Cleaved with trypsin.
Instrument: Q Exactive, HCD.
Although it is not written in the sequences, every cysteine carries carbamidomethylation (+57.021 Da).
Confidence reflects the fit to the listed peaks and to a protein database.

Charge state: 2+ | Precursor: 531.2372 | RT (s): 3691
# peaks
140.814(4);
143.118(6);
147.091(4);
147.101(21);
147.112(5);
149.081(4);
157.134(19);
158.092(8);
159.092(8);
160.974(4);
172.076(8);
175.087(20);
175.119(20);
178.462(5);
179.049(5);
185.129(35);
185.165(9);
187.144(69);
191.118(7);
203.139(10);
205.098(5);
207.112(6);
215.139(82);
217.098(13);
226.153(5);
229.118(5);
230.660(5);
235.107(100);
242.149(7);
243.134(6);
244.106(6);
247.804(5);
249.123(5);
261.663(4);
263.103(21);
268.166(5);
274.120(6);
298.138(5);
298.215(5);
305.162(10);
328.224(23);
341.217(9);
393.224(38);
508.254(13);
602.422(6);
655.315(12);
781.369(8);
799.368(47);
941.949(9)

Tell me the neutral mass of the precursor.
Subtract 1.00728 from the m/z and multiply the result by 2: 1060.460 Da.

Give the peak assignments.
175.119,y1
393.224,y3
508.254,y4
655.315,y5
799.368,y7
263.103,b2
158.092,y1-NH3
305.162,y2-NH3
781.369,y7-H2O
235.107,a2

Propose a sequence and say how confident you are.
1. DFGSFDAFR (secure)

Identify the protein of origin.
Superoxide dismutase (MMYC01_204721, A0A175W7X9), residues 139 to 147.

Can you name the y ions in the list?
y1, y3, y4, y5 and y7.

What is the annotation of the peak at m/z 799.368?
It is y7 at m/z 799.368: the last 7 residues (GSFDAFR), charge 1+.